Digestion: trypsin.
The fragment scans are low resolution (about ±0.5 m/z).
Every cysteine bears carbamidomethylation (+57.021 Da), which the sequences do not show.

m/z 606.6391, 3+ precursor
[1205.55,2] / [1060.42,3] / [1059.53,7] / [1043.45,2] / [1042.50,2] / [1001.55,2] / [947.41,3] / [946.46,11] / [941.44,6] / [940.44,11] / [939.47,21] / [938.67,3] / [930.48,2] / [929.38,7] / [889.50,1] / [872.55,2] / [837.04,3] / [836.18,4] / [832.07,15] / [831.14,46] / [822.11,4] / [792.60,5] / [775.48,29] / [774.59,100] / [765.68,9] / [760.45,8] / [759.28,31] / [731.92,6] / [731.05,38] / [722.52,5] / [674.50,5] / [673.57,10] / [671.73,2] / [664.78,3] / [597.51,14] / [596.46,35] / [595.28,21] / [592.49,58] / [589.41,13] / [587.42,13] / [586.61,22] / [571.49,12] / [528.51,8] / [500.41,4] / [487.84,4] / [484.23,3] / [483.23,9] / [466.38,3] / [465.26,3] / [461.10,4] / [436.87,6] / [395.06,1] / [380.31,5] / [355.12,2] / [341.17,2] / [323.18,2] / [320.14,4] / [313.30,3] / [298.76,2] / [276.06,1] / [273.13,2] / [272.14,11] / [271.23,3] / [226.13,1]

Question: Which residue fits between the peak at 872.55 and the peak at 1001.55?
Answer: It works out to 129.00, which fits glutamate (E) (residue mass 129.04).

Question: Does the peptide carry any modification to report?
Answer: Reportable modification: yes; carbamylation on the N-terminus.

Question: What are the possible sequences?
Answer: (+43.01)-NLSDSEKELYIQHAK
Assignment confidence: 85%

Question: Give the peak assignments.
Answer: 774.59 = y13^2+, 831.14 = y14^2+, 731.05 = y12^2+, 596.46 = y5, 759.28 = y6, 597.51 = y5 M+1, 946.46 = b8, 673.57 = y11^2+, 483.23 = y4, 765.68 = y13-H2O^2+, 760.45 = y6 M+1, 929.38 = b8-NH3, 1059.53 = b9, 436.87 = y7^2+, 380.31 = y6^2+, 487.84 = y12^3+, 822.11 = y14-H2O^2+, 484.23 = y4 M+1, 271.23 = b2, 1060.42 = b9 M+1, 947.41 = b8 M+1, 1042.50 = b9-NH3, 341.17 = b3-NH3, 355.12 = y3, 1001.55 = y8, 930.48 = b8-NH3 M+1, 872.55 = y7

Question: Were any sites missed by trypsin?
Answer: Yes; the enzyme missed 1, after K7.

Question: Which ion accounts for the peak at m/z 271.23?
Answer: m/z 271.23 is labelled b2, which refers to the first 2 residues (NL), charge 1+.